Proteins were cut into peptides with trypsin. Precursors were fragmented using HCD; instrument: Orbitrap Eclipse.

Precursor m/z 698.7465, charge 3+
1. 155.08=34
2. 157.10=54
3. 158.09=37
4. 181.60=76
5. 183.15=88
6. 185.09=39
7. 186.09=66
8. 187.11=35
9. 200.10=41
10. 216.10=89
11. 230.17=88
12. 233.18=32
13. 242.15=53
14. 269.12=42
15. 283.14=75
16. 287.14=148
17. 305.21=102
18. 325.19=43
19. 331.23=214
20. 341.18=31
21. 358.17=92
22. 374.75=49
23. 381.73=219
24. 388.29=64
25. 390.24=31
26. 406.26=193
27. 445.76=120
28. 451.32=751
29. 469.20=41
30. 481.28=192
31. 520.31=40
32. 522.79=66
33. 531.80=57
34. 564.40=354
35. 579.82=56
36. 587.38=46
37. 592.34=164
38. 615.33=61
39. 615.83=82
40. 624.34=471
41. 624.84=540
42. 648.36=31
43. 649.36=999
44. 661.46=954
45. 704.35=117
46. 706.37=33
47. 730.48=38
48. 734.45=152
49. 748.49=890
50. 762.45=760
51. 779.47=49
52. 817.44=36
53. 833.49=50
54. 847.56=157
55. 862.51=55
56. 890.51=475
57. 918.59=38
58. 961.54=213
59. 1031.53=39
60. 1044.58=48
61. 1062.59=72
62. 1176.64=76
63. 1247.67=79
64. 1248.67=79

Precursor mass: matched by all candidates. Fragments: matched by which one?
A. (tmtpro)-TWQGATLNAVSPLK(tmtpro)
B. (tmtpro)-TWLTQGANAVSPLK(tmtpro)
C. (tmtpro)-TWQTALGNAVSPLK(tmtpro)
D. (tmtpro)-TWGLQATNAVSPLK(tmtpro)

Option D: (tmtpro)-TWGLQATNAVSPLK(tmtpro).

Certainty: 99%
Assignments: 157.10 -> int(SP-CO), 158.09 -> int(NA-CO), 185.09 -> int(SP), 186.09 -> int(NA), 187.11 -> int(VS), 200.10 -> int(QA), 216.10 -> int(TN), 242.15 -> int(LQ), 269.12 -> int(ATN-H2O), 287.14 -> int(ATN), 305.21 -> whole tag, 331.23 -> y3^2, 358.17 -> int(ATNA), 374.75 -> y4^2, 406.26 -> b1, 451.32 -> y1, 564.40 -> y2, 592.34 -> b2, 649.36 -> b3, 661.46 -> y3, 730.48 -> y4-H2O, 734.45 -> a4, 748.49 -> y4, 762.45 -> b4, 847.56 -> y5, 862.51 -> a5, 890.51 -> b5, 918.59 -> y6, 961.54 -> b6, 1044.58 -> b7-H2O, 1062.59 -> b7, 1176.64 -> b8, 1247.67 -> b9, 1248.67 -> b9 isotope